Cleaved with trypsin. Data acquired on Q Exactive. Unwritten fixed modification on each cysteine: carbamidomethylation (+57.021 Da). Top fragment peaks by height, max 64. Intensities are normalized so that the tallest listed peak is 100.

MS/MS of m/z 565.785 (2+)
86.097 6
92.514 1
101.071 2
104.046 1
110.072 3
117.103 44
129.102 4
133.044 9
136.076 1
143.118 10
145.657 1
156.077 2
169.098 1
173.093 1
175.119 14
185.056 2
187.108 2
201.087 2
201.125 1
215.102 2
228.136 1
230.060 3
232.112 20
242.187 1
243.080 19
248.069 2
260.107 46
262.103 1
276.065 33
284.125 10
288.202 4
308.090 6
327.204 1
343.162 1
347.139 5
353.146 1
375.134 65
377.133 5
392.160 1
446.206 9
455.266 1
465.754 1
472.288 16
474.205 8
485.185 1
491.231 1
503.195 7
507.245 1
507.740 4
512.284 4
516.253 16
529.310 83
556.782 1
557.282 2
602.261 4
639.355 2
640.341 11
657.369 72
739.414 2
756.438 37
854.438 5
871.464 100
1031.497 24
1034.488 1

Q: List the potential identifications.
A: VCDVQGPSIR 99%

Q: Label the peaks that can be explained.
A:
86.097	imm(L/I)
101.071	imm(Q)
133.044	imm(C(cam))
175.119	y1
187.108	internal DV-CO
201.125	internal SI
215.102	internal DV
228.136	internal VQ
232.112	a2
248.069	internal CD-CO
260.107	b2
276.065	internal CD
288.202	y2
343.162	internal DVQ
347.139	a3
375.134	b3
446.206	a4
455.266	y4-NH3
472.288	y4
474.205	b4
503.195	internal CDVQ
507.245	y9-H2O²⁺
507.740	y9-NH3²⁺
512.284	y5-NH3
516.253	y9²⁺
529.310	y5
556.782	parent-H2O²⁺
557.282	parent-H2O²⁺ M+1
602.261	b5
639.355	y6-H2O
640.341	y6-NH3
657.369	y6
739.414	y7-NH3
756.438	y7
854.438	y8-NH3
871.464	y8
1031.497	y9

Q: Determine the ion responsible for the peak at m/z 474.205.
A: m/z 474.205 represents b4, namely the first 4 residues (VCDV), charge 1+.